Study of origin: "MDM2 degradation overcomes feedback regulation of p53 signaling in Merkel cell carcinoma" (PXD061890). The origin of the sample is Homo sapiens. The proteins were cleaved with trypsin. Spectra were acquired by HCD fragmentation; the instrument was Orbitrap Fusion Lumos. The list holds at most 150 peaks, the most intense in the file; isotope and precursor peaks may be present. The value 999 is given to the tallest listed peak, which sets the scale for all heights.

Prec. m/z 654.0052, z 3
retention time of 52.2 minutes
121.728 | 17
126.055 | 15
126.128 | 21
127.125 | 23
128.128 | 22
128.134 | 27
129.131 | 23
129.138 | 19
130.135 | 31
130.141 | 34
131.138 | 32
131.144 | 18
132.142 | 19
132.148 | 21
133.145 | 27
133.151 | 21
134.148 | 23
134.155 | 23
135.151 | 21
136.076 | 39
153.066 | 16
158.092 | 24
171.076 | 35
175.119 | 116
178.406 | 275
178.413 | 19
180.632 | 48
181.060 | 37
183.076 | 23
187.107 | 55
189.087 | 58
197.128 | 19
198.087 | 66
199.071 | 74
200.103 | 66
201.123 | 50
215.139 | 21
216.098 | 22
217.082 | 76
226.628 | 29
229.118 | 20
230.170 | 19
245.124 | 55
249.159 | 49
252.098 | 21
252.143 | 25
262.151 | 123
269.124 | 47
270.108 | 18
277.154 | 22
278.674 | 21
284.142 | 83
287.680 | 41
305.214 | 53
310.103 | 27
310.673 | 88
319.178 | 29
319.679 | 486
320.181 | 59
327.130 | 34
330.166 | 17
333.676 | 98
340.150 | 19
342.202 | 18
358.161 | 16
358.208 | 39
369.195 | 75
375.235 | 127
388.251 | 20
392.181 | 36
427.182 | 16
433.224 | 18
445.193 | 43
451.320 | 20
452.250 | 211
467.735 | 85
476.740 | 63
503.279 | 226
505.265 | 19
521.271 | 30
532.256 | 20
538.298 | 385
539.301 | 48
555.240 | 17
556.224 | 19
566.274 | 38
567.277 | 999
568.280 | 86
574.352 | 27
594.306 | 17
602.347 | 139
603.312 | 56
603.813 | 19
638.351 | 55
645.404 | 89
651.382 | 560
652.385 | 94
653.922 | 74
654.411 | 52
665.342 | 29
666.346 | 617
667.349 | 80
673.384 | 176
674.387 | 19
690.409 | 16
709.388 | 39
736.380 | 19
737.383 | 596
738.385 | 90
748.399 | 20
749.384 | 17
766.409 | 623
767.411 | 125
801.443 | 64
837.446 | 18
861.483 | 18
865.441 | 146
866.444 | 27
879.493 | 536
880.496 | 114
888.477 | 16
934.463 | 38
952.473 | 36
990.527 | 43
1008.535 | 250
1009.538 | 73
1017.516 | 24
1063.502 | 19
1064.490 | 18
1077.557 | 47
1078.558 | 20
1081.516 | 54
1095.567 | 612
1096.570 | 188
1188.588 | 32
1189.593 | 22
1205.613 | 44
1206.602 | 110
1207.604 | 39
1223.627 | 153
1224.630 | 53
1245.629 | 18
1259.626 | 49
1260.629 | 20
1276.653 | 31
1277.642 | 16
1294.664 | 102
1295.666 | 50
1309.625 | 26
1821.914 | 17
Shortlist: {"(tmtpro)-M(ox)DVAQSELDIYLSR": "99%"}
Elemental formula: C78[13C]7H139N19[15N]2O29S
Monoisotopic mass: 1958.9944 Da
Precursor error: -0.3 ppm
Matched intensity: 79%
Bonds covered: 13 of 13
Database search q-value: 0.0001
Taxon: Homo sapiens
Ions assigned:
* 175.119 = y1
* 262.151 = y2
* 375.235 = y3
* 538.298 = y4
* 651.382 = y5
* 766.409 = y6
* 879.493 = y7
* 1008.535 = y8
* 1095.567 = y9
* 1223.627 = y10
* 1294.664 = y11
* 452.250 = b1
* 567.277 = b2
* 666.346 = b3
* 737.383 = b4
* 865.441 = b5
* 952.473 = b6
* 1081.516 = b7
* 1309.625 = b9
* 158.092 = y1-NH3
* 245.124 = y2-NH3
* 358.208 = y3-NH3
* 521.271 = y4-NH3
* 748.399 = y6-H2O
* 749.384 = y6-NH3
* 861.483 = y7-H2O
* 990.527 = y8-H2O
* 1077.557 = y9-H2O
* 1205.613 = y10-H2O
* 1206.602 = y10-NH3
* 603.312 = y10-H2O 2+
* 1276.653 = y11-H2O
* 503.279 = b2-CH4SO
* 602.347 = b3-CH4SO
* 673.384 = b4-CH4SO
* 801.443 = b5-CH4SO
* 888.477 = b6-CH4SO
* 934.463 = b6-H2O
* 1017.516 = b7-CH4SO
* 1063.502 = b7-H2O
* 1064.490 = b7-NH3
* 1245.629 = b9-CH4SO
* 638.351 = a3
* 709.388 = a4
* 837.446 = a5
* 189.087 = internal SE-CO
* 198.087 = internal QS-H2O
* 199.071 = internal SE-H2O
* 200.103 = internal AQ
* 201.123 = internal LS
* 216.098 = internal QS
* 217.082 = internal SE
* 229.118 = internal LD
* 249.159 = internal IY-CO
* 277.154 = internal IY
* 330.166 = internal SEL
* 340.150 = internal ELD-H2O
* 342.202 = internal LDI
* 358.161 = internal ELD
* 392.181 = internal DIY
* 445.193 = internal SELD
* 505.265 = internal LDIY
* 136.076 = imm(Y)
* 305.214 = tag ion
* 126.128 = tag reporter
* 127.125 = tag reporter
* 128.128 = tag reporter
* 128.134 = tag reporter
* 129.131 = tag reporter
* 129.138 = tag reporter
* 130.135 = tag reporter
* 130.141 = tag reporter
* 131.138 = tag reporter
* 131.144 = tag reporter
* 132.142 = tag reporter
* 132.148 = tag reporter
* 133.145 = tag reporter
* 133.151 = tag reporter
* 134.148 = tag reporter
* 134.155 = tag reporter
* 135.151 = tag reporter
* 539.301 = y4 M+1
* 568.280 = b2 M+1
* 603.813 = y10-H2O 2+ M+1
* 652.385 = y5 M+1
* 667.349 = b3 M+1
* 674.387 = b4-CH4SO M+1
* 738.385 = b4 M+1
* 767.411 = y6 M+1
* 866.444 = b5 M+1
* 880.496 = y7 M+1
* 1009.538 = y8 M+1
* 1078.558 = y9-H2O M+1
* 1096.570 = y9 M+1
* 1207.604 = y10-NH3 M+1
* 1224.630 = y10 M+1
* 1295.666 = y11 M+1